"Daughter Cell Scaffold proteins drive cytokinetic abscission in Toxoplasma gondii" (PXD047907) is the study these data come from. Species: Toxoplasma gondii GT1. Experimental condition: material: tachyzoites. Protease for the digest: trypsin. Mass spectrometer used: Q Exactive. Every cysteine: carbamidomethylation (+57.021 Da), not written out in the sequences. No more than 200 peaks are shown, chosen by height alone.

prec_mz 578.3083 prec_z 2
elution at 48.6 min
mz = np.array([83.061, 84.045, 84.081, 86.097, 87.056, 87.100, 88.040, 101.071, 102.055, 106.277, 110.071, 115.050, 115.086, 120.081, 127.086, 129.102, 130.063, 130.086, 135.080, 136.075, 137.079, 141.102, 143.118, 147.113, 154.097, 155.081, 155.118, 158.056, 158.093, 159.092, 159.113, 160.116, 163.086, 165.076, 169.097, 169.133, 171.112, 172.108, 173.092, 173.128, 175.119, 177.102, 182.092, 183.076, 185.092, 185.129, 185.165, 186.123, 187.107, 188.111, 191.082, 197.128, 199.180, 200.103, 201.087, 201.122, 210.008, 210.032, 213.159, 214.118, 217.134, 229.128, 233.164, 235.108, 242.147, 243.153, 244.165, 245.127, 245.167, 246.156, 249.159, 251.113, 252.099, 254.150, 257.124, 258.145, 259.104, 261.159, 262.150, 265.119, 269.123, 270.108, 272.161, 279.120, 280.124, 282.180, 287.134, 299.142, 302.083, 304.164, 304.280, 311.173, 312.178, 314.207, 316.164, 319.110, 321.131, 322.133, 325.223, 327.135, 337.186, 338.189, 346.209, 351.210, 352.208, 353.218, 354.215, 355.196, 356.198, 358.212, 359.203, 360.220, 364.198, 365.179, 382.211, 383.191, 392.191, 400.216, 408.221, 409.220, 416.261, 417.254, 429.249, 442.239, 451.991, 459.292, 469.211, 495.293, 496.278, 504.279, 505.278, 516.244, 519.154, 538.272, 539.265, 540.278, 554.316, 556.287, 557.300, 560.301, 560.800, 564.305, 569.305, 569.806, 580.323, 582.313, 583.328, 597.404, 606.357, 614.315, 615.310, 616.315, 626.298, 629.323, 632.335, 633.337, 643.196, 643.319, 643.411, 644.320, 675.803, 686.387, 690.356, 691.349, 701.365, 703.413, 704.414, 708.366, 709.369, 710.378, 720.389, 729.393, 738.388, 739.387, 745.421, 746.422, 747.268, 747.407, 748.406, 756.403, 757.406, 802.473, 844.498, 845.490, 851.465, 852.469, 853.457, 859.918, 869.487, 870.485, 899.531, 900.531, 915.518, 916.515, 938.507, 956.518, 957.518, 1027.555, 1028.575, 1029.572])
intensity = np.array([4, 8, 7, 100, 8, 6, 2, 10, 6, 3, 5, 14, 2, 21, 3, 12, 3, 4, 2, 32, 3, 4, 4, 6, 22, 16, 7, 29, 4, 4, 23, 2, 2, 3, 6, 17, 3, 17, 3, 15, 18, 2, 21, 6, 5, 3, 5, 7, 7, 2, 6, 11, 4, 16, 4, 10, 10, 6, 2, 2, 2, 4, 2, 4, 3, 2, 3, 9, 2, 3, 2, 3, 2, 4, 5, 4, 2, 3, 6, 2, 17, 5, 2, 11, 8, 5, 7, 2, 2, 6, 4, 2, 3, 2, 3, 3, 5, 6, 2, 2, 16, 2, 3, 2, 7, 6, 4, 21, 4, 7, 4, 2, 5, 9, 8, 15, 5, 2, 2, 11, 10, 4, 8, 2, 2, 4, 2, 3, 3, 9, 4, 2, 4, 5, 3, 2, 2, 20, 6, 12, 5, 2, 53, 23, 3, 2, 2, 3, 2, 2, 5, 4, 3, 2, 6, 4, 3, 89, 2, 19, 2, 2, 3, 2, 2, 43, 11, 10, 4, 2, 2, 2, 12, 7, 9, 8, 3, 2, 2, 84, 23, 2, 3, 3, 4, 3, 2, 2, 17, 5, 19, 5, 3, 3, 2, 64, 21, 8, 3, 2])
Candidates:
1. QASILSFFSR (confidence 99%)
Mods: none; Chemical formula: C53H82N14O15; Calculated mass: 1154.6084 Da; Matched intensity: 50%; Species: Toxoplasma gondii; Neutral mass: 1154.602 Da; Order not fixed by the main ion series: none
Peaks accounted for: y1 = 175.119; y2 = 262.150; y3 = 409.220; y4 = 556.287; y5 = 643.319; y6 = 756.403; y7 = 869.487; y8 = 956.518; y9 = 1027.555; b2 = 200.103; b3 = 287.134; b4 = 400.216; b7 = 747.407; y1-NH3 = 158.093; y2-NH3 = 245.127; y3-NH3 = 392.191; y4-H2O = 538.272; y4-NH3 = 539.265; y5-NH3 = 626.298; y6-H2O = 738.388; y8-H2O = 938.507; b2-H2O = 182.092; b2-NH3 = 183.076; b3-H2O = 269.123; b3-NH3 = 270.108; b4-H2O = 382.211; b4-NH3 = 383.191; b5-H2O = 495.293; b5-NH3 = 496.278; b7-H2O = 729.393; a1 = 101.071; a2 = 172.108; precursor-H2O++ = 569.305; internal-SI-CO = 173.128; internal-SI = 201.122; internal-SF = 235.108; internal-ASI-H2O = 254.150; internal-ASI = 272.161; internal-SIL = 314.207; Q-NH3 immonium = 84.045; L/I immonium = 86.097; F immonium = 120.081; L/I immonium isotope = 87.100; precursor-H2O++ isotope = 569.806; y5 isotope = 644.320; y6-H2O isotope = 739.387; b7 isotope = 748.406; y6 isotope = 757.406; y7 isotope = 870.485; y8 isotope = 957.518